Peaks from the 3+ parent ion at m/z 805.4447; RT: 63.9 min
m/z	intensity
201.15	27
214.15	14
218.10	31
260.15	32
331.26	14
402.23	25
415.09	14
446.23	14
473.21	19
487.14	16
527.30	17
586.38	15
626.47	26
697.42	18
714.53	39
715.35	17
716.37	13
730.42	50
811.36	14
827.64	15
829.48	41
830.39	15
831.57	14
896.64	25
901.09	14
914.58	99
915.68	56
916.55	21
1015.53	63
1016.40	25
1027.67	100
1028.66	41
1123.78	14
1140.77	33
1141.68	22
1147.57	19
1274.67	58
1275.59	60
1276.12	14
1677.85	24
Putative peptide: VGATC(cam)AGLVADMQILSLQIAALAK, probability 99%
Calculated mass: 2413.3073 Da; Precursor error: +2.1 ppm; Explained intensity: 74%; Bond coverage: 13 of 23; Organism: Nitrosopumilus maritimus; Neutral mass: 2413.312 Da
Peak identities:
y_2-NH3: 201.15
y_2: 218.10
y_3: 331.26
y_4: 402.23
y_5: 473.21
y_6: 586.38
y_7-NH3: 697.42
y_7: 714.53
y_7 isotope: 715.35
b_8: 730.42
b_9-H2O: 811.36
y_8: 827.64
b_9: 829.48
b_9 isotope: 830.39
y_9-H2O: 896.64
y_9: 914.58
y_9 isotope: 915.68
b_11: 1015.53
b_11 isotope: 1016.40
y_10: 1027.67
y_10 isotope: 1028.66
y_11-NH3: 1123.78
y_11: 1140.77
y_11 isotope: 1141.68
b_13: 1274.67

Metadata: Material from Nitrosopumilus maritimus SCM1 was analysed. Experimental condition: strain: SCM1; material: whole cells; medium: trace metal clean medium with 1 mM ammonia. The sample was digested using trypsin. Which instrument? Orbitrap Fusion. MS2 resolution: low (0.5 m/z tolerance).